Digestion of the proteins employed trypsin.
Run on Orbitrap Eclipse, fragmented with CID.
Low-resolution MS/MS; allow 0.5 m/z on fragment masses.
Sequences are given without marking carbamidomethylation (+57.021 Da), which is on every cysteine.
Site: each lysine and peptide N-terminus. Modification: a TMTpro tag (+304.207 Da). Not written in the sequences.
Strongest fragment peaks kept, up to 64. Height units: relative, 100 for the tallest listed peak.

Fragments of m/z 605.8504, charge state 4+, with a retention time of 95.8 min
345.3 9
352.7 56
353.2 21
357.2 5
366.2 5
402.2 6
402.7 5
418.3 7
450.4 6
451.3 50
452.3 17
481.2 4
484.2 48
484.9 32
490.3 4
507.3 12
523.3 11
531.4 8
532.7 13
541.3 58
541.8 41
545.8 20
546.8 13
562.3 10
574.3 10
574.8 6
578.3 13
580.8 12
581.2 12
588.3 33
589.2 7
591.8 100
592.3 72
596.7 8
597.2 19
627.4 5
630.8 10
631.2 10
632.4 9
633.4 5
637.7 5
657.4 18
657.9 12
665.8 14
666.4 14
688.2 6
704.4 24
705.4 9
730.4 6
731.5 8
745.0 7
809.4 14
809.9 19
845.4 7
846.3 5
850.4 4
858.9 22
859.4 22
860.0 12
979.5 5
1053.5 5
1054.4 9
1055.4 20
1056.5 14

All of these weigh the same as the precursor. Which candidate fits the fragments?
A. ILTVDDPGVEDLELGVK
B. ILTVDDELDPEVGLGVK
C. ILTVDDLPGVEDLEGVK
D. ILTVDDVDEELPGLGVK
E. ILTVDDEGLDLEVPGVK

Final answer: E, ILTVDDEGLDLEVPGVK. The matched b and y ions number 8 for A, 9 for B, 9 for C, 8 for D and 15 for E.

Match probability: 99%
Labelled peaks:
y_1+ 451.3
y_4+ 704.4
y_4++ 352.7
y_7++ 523.3
y_8++ 581.2
y_9++ 637.7
y_10++ 665.8
y_11++ 730.4
y_13++ 845.4
b_1+ 418.3
b_2+ 531.4
b_4+ 731.5
b_8++ 574.3
b_9++ 630.8
b_11++ 745.0
b_12++ 809.9
b_13++ 859.4
y_1+ 13C 452.3
y_4+ 13C 705.4